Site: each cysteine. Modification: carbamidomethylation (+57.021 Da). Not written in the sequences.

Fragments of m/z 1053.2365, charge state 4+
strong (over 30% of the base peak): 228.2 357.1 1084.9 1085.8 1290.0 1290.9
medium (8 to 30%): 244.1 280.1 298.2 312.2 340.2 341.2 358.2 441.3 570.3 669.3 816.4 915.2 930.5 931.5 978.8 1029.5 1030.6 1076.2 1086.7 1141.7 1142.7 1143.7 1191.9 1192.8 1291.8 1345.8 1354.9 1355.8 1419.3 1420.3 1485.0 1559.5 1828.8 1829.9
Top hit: LNEIDFYEAFMEEPVTIPDKPNSEEEIVN(deam)FVEEHR
How sure: 55%
Could also be: LNEIDFYEAFMEEPVTIPDKPN(deam)SEEEIVNFVEEHR, 35%
Localization is not certain.
Species: Homo sapiens; Neutral mass: 4208.917 Da
Matched peaks (top candidate):
b2 228.2
y2 312.2
b3-NH3 340.2
b3 357.1
b3 iso1 358.2
y3 441.3
y4 570.3
y5 669.3
y6 816.4
y15(2+) 915.2
y7 931.5
y8 1030.6
y18-H2O(2+) 1076.2
y18(2+) 1084.9
y19(2+) 1141.7
y9 1143.7
b20(2+) or y20(2+) 1191.9
y22(2+) 1290.0
y23-H2O(2+) 1345.8
y23(2+) 1354.9
y24(2+) 1419.3
y25(2+) 1485.0
y15 1828.8
y15 iso1 1829.9

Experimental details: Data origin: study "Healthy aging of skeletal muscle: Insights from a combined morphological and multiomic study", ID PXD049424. The biological material was derived from Homo sapiens. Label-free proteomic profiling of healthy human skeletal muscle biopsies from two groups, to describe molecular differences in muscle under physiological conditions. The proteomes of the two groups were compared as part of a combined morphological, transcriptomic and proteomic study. Recorded for this sample: material: skeletal muscle biopsy; clinical group: healthy (no neuromuscular disorder); extract: whole tissue protein lysate, tryptic digest. For digestion, trypsin was used. Fragmentation by HCD; spectra measured on Orbitrap Fusion Lumos. MS2 resolution: low (0.5 m/z tolerance).